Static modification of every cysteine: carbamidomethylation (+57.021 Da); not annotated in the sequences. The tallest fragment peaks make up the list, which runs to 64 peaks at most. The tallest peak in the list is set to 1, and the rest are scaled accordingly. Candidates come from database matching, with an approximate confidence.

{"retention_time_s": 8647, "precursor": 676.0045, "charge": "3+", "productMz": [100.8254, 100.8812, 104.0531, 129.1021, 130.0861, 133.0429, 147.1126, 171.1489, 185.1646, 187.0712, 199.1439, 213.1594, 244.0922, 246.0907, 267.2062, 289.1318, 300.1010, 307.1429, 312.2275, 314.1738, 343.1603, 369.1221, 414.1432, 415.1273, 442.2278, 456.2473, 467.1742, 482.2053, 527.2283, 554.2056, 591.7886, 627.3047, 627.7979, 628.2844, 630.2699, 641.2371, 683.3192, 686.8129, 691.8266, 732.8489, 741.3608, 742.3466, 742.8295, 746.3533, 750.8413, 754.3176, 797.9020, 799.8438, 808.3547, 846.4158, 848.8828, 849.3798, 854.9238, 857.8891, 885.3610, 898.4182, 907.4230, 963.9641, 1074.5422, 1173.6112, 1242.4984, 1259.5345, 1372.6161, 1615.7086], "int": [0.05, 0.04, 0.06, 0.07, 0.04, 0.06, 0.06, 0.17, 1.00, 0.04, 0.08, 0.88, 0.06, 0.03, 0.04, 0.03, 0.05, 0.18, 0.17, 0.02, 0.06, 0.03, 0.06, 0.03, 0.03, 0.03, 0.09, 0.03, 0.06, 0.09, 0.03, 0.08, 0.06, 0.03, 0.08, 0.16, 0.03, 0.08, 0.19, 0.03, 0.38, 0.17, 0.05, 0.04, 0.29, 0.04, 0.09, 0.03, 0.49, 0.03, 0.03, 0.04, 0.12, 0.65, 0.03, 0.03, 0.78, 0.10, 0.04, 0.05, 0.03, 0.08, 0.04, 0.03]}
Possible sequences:
1. VLVVDQLSMRMLSSCCK [99%]
Modifications: only the fixed ones; Precursor error: +1.8 ppm; Intensity explained: 76%; Backbone bonds with an ion: 14 of 16; Source protein: Syntaxin-binding protein 1 (STXBP1, P61764); Taxon: Homo sapiens; Precursor neutral mass: 2024.992 Da
What each peak is:
mz,ion
104.0531,immonium M
129.1021,y1-H2O+
130.0861,y1-NH3+
133.0429,immonium C(cam)
147.1126,y1+
171.1489,internal VV-CO
185.1646,a2+
199.1439,internal VV
213.1594,b2+
244.0922,internal DQ
289.1318,y2-H2O+
307.1429,y2+
312.2275,b3+
343.1603,internal VDQ
442.2278,internal VVDQ
456.2473,internal VDQL
467.1742,y3+
554.2056,y4+
630.2699,y10++
641.2371,y5+
686.8129,y11++
750.8413,y12++
754.3176,y6+
799.8438,y13-NH3++
808.3547,y13++
848.8828,y14-H2O++
849.3798,y14-NH3++
857.8891,y14++
885.3610,y7+
898.4182,y15-H2O++
907.4230,y15++
963.9641,y16++
1242.4984,y10-NH3+
1259.5345,y10+
1372.6161,y11+
1615.7086,y13+

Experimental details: This sample is of Homo sapiens origin. The sample: material: brain; extract: sarkosyl-insoluble fraction; method: label-free LC-MS/MS, Q Exactive Plus. The peptides come from proteins digested with trypsin. Acquired with HCD fragmentation.